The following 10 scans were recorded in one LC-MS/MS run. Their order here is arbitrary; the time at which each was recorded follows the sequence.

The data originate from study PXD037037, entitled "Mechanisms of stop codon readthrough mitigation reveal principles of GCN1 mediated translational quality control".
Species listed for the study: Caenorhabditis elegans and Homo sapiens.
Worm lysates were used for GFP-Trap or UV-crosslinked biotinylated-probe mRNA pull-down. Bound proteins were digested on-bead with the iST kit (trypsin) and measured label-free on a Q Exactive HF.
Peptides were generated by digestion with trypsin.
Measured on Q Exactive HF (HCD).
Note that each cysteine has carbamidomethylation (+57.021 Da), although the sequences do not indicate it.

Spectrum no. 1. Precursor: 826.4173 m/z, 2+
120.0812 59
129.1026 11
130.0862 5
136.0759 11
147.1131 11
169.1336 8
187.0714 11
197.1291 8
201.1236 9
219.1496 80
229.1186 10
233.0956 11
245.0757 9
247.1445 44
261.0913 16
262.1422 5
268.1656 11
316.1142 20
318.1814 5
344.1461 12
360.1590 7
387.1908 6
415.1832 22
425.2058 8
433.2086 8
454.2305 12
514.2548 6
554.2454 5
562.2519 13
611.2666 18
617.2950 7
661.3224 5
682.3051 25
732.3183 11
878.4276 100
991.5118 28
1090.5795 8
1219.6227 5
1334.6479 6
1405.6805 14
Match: FVADEVIPVAGEYDK
Chance of being right: 99%
Peak assignments: {"y1": 147.1131, "y2": 262.1422, "y3": 425.2058, "y4": 554.2454, "y5": 611.2666, "y6": 682.3051, "y8": 878.4276, "y9": 991.5118, "y10": 1090.5795, "y11": 1219.6227, "y12": 1334.6479, "y13": 1405.6805, "b2": 247.1445, "b3": 318.1814, "b4": 433.2086, "b5": 562.2519, "b6": 661.3224, "y1-H2O": 129.1026, "y1-NH3": 130.0862, "a2": 219.1496, "PV-CO internal": 169.1336, "AD internal": 187.0714, "PV internal": 197.1291, "EV-CO internal": 201.1236, "EV internal": 229.1186, "DE internal": 245.0757, "PVA internal": 268.1656, "ADE internal": 316.1142, "DEV internal": 344.1461, "VADE internal": 415.1832, "PVAGE internal": 454.2305, "PVAGEY internal": 617.2950, "Imm-F": 120.0812, "Imm-Y": 136.0759}
RT (min): 127.3

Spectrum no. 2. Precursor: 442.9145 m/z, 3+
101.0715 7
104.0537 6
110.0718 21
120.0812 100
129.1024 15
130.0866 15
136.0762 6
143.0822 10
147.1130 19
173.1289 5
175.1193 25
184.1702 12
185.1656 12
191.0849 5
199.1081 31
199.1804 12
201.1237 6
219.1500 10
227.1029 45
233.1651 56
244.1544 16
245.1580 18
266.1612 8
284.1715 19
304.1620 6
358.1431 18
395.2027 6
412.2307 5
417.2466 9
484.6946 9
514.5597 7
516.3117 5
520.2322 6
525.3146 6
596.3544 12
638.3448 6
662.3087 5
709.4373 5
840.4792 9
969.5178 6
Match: FIPEMIALQHK
Chance of being right: 99%
Peak assignments: {"y1": 147.1130, "y2": 284.1715, "y3": 412.2307, "y4": 525.3146, "y5": 596.3544, "y6": 709.4373, "y7": 840.4792, "y8": 969.5178, "y1-H2O": 129.1024, "y1-NH3": 130.0866, "y2-H2O": 266.1612, "y3-NH3": 395.2027, "a2": 233.1651, "PE-CO internal": 199.1081, "PE internal": 227.1029, "PEM internal": 358.1431, "Imm-Q": 101.0715, "Imm-M": 104.0537, "Imm-H": 110.0718, "Imm-F": 120.0812}
RT (min): 109.0

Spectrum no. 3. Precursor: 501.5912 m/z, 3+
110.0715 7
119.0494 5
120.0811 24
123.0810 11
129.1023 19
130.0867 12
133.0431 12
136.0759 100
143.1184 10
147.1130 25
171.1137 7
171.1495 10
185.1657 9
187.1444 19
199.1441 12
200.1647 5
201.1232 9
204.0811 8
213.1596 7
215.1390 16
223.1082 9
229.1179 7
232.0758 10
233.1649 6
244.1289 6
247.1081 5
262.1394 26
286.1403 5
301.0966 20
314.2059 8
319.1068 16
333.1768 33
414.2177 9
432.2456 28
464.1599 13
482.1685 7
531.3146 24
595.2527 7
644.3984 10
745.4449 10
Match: CASYLYTLVVADK
Chance of being right: 99%
Peak assignments: {"y1": 147.1130, "y2": 262.1394, "y3": 333.1768, "y4": 432.2456, "y5": 531.3146, "y6": 644.3984, "y7": 745.4449, "b2": 232.0758, "b3": 319.1068, "b4": 482.1685, "b5": 595.2527, "y1-H2O": 129.1023, "y1-NH3": 130.0867, "y2-H2O": 244.1289, "b3-H2O": 301.0966, "b4-H2O": 464.1599, "a1": 133.0431, "a2": 204.0811, "VA-CO internal": 143.1184, "VA internal": 171.1137, "VV-CO internal": 171.1495, "LV-CO internal": 185.1657, "TL-CO internal": 187.1444, "VV internal": 199.1441, "LV internal": 213.1596, "TL internal": 215.1390, "VAD internal": 286.1403, "TLV internal": 314.2059, "Imm-Y": 136.0759}
RT (min): 135.0

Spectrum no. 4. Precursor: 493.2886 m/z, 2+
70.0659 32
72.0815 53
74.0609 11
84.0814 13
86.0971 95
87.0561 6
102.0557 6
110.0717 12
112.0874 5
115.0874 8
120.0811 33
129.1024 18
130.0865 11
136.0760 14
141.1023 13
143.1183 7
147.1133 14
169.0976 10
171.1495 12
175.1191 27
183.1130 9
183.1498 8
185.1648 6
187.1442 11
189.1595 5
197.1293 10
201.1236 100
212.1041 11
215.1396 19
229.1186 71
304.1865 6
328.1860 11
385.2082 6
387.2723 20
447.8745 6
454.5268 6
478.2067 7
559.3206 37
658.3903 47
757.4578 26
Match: DLVVGDLVR
Chance of being right: 99%
Peak assignments: {"y1": 175.1191, "y3": 387.2723, "y5": 559.3206, "y6": 658.3903, "y7": 757.4578, "b2": 229.1186, "b3": 328.1860, "a2": 201.1236, "VGDL internal": 385.2082, "Imm-V": 72.0815, "Imm-L/I": 86.0971, "Imm-R-NH3": 112.0874}
RT (min): 115.5

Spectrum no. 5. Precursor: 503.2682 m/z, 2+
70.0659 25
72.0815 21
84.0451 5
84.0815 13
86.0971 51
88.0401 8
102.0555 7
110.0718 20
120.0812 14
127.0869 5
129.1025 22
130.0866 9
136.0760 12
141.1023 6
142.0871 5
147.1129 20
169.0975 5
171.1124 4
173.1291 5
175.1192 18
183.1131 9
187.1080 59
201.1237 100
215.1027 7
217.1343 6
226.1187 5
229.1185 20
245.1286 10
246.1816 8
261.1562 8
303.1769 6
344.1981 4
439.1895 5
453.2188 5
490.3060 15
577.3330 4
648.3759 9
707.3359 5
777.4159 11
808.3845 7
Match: DLEASPFVK
Chance of being right: 99%
Peak assignments: {"y1": 147.1129, "y2": 246.1816, "y4": 490.3060, "y5": 577.3330, "y6": 648.3759, "y7": 777.4159, "b2": 229.1185, "y1-H2O": 129.1025, "y1-NH3": 130.0866, "a1": 88.0401, "a2": 201.1237, "PF-CO internal": 217.1343, "PF internal": 245.1286, "PFV internal": 344.1981, "Imm-P": 70.0659, "Imm-V": 72.0815, "Imm-E-H2O": 84.0451, "Imm-K-NH3": 84.0815, "Imm-L/I": 86.0971, "Imm-E": 102.0555, "Imm-F": 120.0812}
RT (min): 87.0

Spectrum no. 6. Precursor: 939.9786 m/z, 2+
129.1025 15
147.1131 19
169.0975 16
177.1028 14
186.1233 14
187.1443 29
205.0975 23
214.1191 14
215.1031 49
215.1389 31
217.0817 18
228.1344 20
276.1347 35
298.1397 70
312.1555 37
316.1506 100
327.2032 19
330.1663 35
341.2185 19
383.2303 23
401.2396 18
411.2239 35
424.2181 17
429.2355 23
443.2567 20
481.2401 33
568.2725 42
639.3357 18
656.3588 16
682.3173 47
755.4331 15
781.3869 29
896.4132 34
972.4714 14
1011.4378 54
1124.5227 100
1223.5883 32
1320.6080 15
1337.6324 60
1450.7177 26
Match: VDTLLNVLDDVNSGNYK
Chance of being right: 99%
Peak assignments: {"y1": 147.1131, "y3": 424.2181, "y4": 481.2401, "y5": 568.2725, "y6": 682.3173, "y7": 781.3869, "y8": 896.4132, "y9": 1011.4378, "y10": 1124.5227, "y11": 1223.5883, "y12": 1337.6324, "y13": 1450.7177, "b2": 215.1031, "b3": 316.1506, "b4": 429.2355, "b6": 656.3588, "b7": 755.4331, "y1-H2O": 129.1025, "y12-NH3": 1320.6080, "b3-H2O": 298.1397, "b4-H2O": 411.2239, "b6-NH3": 639.3357, "a4": 401.2396, "NV-CO internal": 186.1233, "TL-CO internal": 187.1443, "NV internal": 214.1191, "TL internal": 215.1389, "DT internal": 217.0817, "LN internal": 228.1344, "DTL-H2O internal": 312.1555, "LNV internal": 327.2032, "DTL internal": 330.1663, "LLN internal": 341.2185}
RT (min): 142.1

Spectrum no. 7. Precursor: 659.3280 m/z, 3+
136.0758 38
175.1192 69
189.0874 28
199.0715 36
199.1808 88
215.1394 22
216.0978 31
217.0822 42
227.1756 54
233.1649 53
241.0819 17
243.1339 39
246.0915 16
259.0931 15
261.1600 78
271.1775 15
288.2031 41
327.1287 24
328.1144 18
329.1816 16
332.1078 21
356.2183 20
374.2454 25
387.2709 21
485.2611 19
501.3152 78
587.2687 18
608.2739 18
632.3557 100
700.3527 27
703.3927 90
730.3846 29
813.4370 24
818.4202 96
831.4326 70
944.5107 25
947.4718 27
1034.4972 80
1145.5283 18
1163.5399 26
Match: LLEESQLESEDAMNVLR
Chance of being right: 99%
Peak assignments: {"y1": 175.1192, "y2": 288.2031, "y3": 387.2709, "y4": 501.3152, "y5": 632.3557, "y6": 703.3927, "y7": 818.4202, "y9": 1034.4972, "y10": 1163.5399, "b2": 227.1756, "b3": 356.2183, "b4": 485.2611, "b6": 700.3527, "b7": 813.4370, "y2-NH3": 271.1775, "y10-H2O": 1145.5283, "a2": 199.1808, "ES-CO internal": 189.0874, "ES-H2O internal": 199.0715, "LE-CO internal": 215.1394, "SQ internal": 216.0978, "ES internal": 217.0822, "EE-H2O internal": 241.0819, "LE internal": 243.1339, "MN internal": 246.0915, "EE internal": 259.0931, "SQL internal": 329.1816, "SED internal": 332.1078}
RT (min): 132.1

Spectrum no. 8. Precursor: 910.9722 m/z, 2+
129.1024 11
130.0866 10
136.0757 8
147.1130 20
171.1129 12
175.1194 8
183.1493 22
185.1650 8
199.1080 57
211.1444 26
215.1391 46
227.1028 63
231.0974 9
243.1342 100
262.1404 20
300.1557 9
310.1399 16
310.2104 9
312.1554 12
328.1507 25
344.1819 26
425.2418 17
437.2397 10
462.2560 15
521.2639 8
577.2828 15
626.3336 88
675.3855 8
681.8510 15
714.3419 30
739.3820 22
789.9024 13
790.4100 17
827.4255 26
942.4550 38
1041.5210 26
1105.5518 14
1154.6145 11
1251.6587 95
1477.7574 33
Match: IETPEPLVDIHDTVDK
Chance of being right: 99%
Peak assignments: {"y1": 147.1130, "y2": 262.1404, "y4": 462.2560, "y5": 577.2828, "y6": 714.3419, "y7": 827.4255, "y8": 942.4550, "y9": 1041.5210, "y9 2+": 521.2639, "y10": 1154.6145, "y11": 1251.6587, "y11 2+": 626.3336, "y13": 1477.7574, "y13 2+": 739.3820, "y14 2+": 789.9024, "b2": 243.1342, "b3": 344.1819, "y1-H2O": 129.1024, "y1-NH3": 130.0866, "y12-H2O 2+": 681.8510, "a2": 215.1391, "TP-CO internal": 171.1129, "PL-CO internal": 183.1493, "TP internal": 199.1080, "PL internal": 211.1444, "PE internal": 227.1028, "ET internal": 231.0974, "ETP-H2O internal": 310.1399, "PLV internal": 310.2104, "ETP internal": 328.1507, "PLVD internal": 425.2418, "PEPL internal": 437.2397, "PLVDIH internal": 675.3855, "y14 2+ isotope": 790.4100}
RT (min): 113.8

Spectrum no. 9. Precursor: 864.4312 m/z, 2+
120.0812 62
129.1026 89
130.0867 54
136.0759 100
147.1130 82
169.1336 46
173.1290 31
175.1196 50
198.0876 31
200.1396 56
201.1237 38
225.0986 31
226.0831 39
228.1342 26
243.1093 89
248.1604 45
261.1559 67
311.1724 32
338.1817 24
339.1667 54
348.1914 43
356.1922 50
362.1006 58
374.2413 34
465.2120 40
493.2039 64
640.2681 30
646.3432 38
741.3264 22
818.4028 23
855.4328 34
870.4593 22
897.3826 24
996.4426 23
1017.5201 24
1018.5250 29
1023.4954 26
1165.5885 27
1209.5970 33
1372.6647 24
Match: QNLYSVEYDELINK
Chance of being right: 99%
Peak assignments: {"y1": 147.1130, "y2": 261.1559, "y3": 374.2413, "y8": 1023.4954, "y10": 1209.5970, "y11": 1372.6647, "b2": 243.1093, "b3": 356.1922, "y1-H2O": 129.1026, "y1-NH3": 130.0867, "b2-H2O": 225.0986, "b2-NH3": 226.0831, "b3-H2O": 338.1817, "b3-NH3": 339.1667, "precursor-H2O 2+": 855.4328, "NL-CO internal": 200.1396, "NL internal": 228.1342, "Imm-Y": 136.0759}
RT (min): 124.2

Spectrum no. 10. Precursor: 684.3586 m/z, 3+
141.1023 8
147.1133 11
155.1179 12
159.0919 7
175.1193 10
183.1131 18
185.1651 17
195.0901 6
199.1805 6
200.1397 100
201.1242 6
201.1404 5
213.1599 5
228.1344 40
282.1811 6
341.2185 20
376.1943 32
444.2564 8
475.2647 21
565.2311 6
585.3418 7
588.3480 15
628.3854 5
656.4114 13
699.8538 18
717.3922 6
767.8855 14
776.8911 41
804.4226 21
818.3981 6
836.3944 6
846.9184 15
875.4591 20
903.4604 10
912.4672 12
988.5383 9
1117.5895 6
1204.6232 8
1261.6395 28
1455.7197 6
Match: NLLGTPGHGSEIASELVGSGR
Chance of being right: 99%
Peak assignments: {"y1": 175.1193, "y4": 376.1943, "y5": 475.2647, "y6": 588.3480, "y7": 717.3922, "y8": 804.4226, "y9": 875.4591, "y10": 988.5383, "y11": 1117.5895, "y12": 1204.6232, "y13": 1261.6395, "y14 2+": 699.8538, "y15": 1455.7197, "y16 2+": 776.8911, "y19 2+": 912.4672, "b2": 228.1344, "b3": 341.2185, "y16-H2O 2+": 767.8855, "y18-H2O 2+": 846.9184, "y19-H2O 2+": 903.4604, "a2": 200.1397, "LV-CO internal": 185.1651, "GH internal": 195.0901, "LV internal": 213.1599}
RT (min): 115.5